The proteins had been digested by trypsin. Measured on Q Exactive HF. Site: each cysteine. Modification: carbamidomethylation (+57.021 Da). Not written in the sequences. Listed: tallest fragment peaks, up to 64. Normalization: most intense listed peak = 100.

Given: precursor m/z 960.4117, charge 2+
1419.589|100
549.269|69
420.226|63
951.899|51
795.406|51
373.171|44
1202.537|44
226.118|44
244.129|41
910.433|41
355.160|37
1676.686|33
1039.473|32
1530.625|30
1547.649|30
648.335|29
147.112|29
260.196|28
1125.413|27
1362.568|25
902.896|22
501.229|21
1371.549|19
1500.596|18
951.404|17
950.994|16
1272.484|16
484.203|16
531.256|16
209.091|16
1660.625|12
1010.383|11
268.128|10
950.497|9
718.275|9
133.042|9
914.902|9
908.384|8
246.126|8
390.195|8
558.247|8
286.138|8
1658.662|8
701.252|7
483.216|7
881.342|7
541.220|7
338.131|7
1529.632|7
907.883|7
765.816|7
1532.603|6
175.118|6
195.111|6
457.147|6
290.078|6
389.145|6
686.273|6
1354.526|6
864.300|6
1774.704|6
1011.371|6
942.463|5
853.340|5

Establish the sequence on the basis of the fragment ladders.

The neutral mass calculated from the precursor m/z 960.4117 and charge 2+ is 1918.809 Da.

y series, read from the C-terminus, starting from water plus a proton (19.018):
y1 147.112: +128.094 = K
y2 260.196: +113.084 = L/I
y3 420.226: +160.030 = C(+57.02)
y4 549.269: +129.043 = E
y5 648.335: +99.066 = V
y6 795.406: +147.071 = F
y7 910.433: +115.027 = D
y8 1039.473: +129.040 = E
y9 1202.537: +163.064 = Y
y10 1362.568: +160.031 = C(+57.02)
y11 1419.589: +57.021 = G
y12 1547.649: +128.060 = Q
y13 1676.686: +129.037 = E
Remainder from the last y ion to MH+: 243.13 = a gap (could be D + K, or R + S, in either order)

For the b series, read from the N-terminus and start from a proton (1.007):
b2 244.129: +243.122 = a gap (could be D + K, or R + S, in either order)
b3 373.171: +129.042 = E
b4 501.229: +128.058 = Q
b5 558.247: +57.018 = G
b6 718.275: +160.028 = C(+57.02)
b7 881.342: +163.067 = Y
b8 1010.383: +129.041 = E
b9 1125.413: +115.030 = D
b10 1272.484: +147.071 = F
b11 1371.549: +99.065 = V
b12 1500.596: +129.047 = E
b13 1660.625: +160.029 = C(+57.02)
The last b ion falls 241.18 short of MH+ minus water, which corresponds to a gap (could be K + L/I, in either order)

Result: [gap 243.122]EQGCYEDFVECLK, incomplete where a mass is shown. Any L could be I.

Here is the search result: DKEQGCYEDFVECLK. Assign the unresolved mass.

243.122 = DK (calculated 243.122)
Peptide mass: 1918.808 Da (calculated).

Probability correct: 99%
Annotation:
m/z 147.11: y1
m/z 260.20: y2
m/z 420.23: y3
m/z 549.27: y4
m/z 648.34: y5
m/z 795.41: y6
m/z 910.43: y7
m/z 1039.47: y8
m/z 1202.54: y9
m/z 1362.57: y10
m/z 1419.59: y11
m/z 1547.65: y12
m/z 1676.69: y13
m/z 902.90: y14++
m/z 244.13: b2
m/z 373.17: b3
m/z 501.23: b4
m/z 558.25: b5
m/z 718.28: b6
m/z 881.34: b7
m/z 1010.38: b8
m/z 1125.41: b9
m/z 1272.48: b10
m/z 1371.55: b11
m/z 686.27: b11++
m/z 1500.60: b12
m/z 1660.63: b13
m/z 531.26: y4-H2O
m/z 1529.63: y12-H2O
m/z 1530.63: y12-NH3
m/z 765.82: y12-NH3++
m/z 226.12: b2-H2O
m/z 355.16: b3-H2O
m/z 483.22: b4-H2O
m/z 484.20: b4-NH3
m/z 541.22: b5-NH3
m/z 701.25: b6-NH3
m/z 1354.53: b11-NH3
m/z 951.40: prec-H2O++
m/z 951.90: prec-NH3++
m/z 290.08: int(EC)
m/z 389.15: int(VEC)
m/z 133.04: imm(C(cam))